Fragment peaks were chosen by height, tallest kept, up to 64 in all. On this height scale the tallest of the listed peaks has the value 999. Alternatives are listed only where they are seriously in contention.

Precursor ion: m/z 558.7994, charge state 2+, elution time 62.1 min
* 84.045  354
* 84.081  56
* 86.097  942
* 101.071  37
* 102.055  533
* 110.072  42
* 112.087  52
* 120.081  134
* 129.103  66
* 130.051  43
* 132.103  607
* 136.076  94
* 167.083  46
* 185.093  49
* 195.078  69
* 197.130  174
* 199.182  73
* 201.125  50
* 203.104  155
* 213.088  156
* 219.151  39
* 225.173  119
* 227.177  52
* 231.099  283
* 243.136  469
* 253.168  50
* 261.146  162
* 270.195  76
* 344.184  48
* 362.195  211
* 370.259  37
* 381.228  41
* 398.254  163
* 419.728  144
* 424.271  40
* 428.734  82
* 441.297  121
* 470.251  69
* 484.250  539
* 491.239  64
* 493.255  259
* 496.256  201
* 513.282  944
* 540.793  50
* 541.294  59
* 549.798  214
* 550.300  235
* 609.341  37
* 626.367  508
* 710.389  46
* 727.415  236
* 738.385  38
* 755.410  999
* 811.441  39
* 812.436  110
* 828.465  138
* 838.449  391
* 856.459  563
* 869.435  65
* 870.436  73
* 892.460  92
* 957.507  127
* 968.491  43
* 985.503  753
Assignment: RIQDLETEL, probability 0.99
PTMs: none; Formula: C47H81N13O18; Calculated monoisotopic mass: 1115.5823 Da; Precursor mass error: +1.8 ppm; From protein: Hyaluronan mediated motility receptor (HMMR, O75330); Residues: 104-112; Organism: Homo sapiens; Precursor neutral mass: 1115.584 Da; Order not fixed by the main ion series: R1-I2
Interpreted peaks: 755.410 [b6]; 513.282 [b4]; 86.097 [immonium L/I]; 985.503 [b8]; 132.103 [y1]; 856.459 [b7]; 484.250 [b8-H2O++]; 102.055 [immonium E]; 626.367 [b5]; 243.136 [y2-H2O]; 838.449 [b7-H2O]; 84.045 [immonium E-H2O]; 231.099 [internal ET]; 493.255 [b8++]; 727.415 [a6]; 550.300 [p-H2O++ isotope]; 549.798 [p-H2O++]; 362.195 [y3]; 496.256 [b4-NH3]; 398.254 [b3]; 261.146 [y2]; 213.088 [internal ET-H2O]; 203.104 [internal ET-CO]; 419.728 [b7-H2O++]; 828.465 [a7]; 957.507 [a8]; 428.734 [b7++]; 270.195 [b2]; 491.239 [y4]; 112.087 [immonium R-NH3]; 253.168 [b2-NH3]; 344.184 [y3-H2O]; 381.228 [b3-NH3]; 738.385 [b6-NH3]; 609.341 [b5-NH3]; 370.259 [a3]; 101.071 [immonium Q]

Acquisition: The sample material stems from Homo sapiens. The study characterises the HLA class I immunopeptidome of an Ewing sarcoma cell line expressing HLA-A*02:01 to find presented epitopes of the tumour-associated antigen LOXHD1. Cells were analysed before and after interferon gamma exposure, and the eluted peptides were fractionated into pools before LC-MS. Digestion: none; peptides measured without protease treatment. The instrument in this experiment was Orbitrap Fusion; ions were fragmented by HCD.